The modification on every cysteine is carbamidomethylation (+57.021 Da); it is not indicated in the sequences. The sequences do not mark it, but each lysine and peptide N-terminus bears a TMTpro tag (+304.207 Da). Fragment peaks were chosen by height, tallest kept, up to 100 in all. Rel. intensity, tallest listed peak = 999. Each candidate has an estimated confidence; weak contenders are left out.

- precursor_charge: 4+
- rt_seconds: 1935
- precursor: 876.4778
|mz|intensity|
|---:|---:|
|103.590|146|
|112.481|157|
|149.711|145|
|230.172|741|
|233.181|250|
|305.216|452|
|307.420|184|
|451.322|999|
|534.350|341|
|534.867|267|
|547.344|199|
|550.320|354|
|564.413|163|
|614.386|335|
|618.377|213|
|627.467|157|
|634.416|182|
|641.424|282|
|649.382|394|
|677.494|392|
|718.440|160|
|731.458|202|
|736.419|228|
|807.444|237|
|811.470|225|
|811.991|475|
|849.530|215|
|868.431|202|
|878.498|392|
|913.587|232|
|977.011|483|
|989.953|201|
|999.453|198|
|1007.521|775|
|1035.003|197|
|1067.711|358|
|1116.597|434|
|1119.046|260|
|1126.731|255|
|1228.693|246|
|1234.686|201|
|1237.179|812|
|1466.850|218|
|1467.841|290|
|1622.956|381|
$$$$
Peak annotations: 305.22: tag ion, 451.32: y1, 534.35: y4++, 547.34: b2, 618.38: b3, 634.42: y6++, 718.44: int. TPSK, 731.46: b4, 868.43: b13++, 989.95: b16-H2O++, 1067.71: y4
Interpretation: LEAIEDDSGRETDSSSAPAVTPSKK
Confidence: 90%
Precursor mass error: +5.7 ppm; Cleavages seen: 7 of 24; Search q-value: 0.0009; Protein: Ubiquitin carboxyl-terminal hydrolase 14 (Usp14, Q9JMA1); Position in protein: 215-239; Organism: Mus musculus
Probably mixed in: SASVSAAEPEDKGDIIK (3+, m/z 877.17): 550.32: b3, 649.38: b4, 677.49: y3, 736.42: b5, 878.50: b7, 1622.96: y9

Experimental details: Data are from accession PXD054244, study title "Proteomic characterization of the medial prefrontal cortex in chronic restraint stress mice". The material is from Mus musculus. Conditions of this sample: material: medial prefrontal cortex. Cleavage enzyme: trypsin. The peptides were measured on Orbitrap Fusion Lumos.